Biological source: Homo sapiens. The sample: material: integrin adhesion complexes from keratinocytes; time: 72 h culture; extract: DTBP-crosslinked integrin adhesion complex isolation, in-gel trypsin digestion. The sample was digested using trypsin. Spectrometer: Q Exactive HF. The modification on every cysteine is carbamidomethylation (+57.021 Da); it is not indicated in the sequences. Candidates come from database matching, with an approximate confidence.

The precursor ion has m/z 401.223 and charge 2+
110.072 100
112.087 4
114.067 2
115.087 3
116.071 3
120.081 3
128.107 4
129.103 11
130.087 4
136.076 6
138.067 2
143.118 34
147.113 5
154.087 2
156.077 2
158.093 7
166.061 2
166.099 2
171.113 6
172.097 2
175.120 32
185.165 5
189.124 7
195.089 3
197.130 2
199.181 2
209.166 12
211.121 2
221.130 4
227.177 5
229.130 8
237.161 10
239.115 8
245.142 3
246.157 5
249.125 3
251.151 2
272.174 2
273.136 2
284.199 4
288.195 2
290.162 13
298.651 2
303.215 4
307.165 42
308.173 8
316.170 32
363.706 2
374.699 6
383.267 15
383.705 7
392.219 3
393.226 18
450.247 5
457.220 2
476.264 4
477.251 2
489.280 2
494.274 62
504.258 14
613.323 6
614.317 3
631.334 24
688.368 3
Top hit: GLHTFAR [confident]
Bonds covered: 5 of 6 | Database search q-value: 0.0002 | Protein: Agrin (AGRN, O00468) | Residues: 1650-1656 | Taxon: Homo sapiens | Observed mass: 800.431 Da
Explained peaks: 110.072 [imm H]; 112.087 [imm R-NH3]; 120.081 [imm F]; 143.118 [a2]; 158.093 [y1-NH3]; 171.113 [b2]; 175.120 [y1]; 211.121 [HT-CO internal]; 221.130 [TF-CO internal]; 229.130 [y2-NH3]; 239.115 [HT internal]; 246.157 [y2]; 249.125 [TF internal]; 251.151 [LH internal]; 290.162 [b3-H2O]; 307.165 [y5-H2O 2+]; 308.173 [b3]; 316.170 [y5 2+]; 363.706 [y6-H2O 2+]; 392.219 [precursor-H2O 2+]; 393.226 [y3]; 457.220 [HTFA internal]; 476.264 [y4-H2O]; 477.251 [y4-NH3]; 494.274 [y4]; 613.323 [y5-H2O]; 631.334 [y5]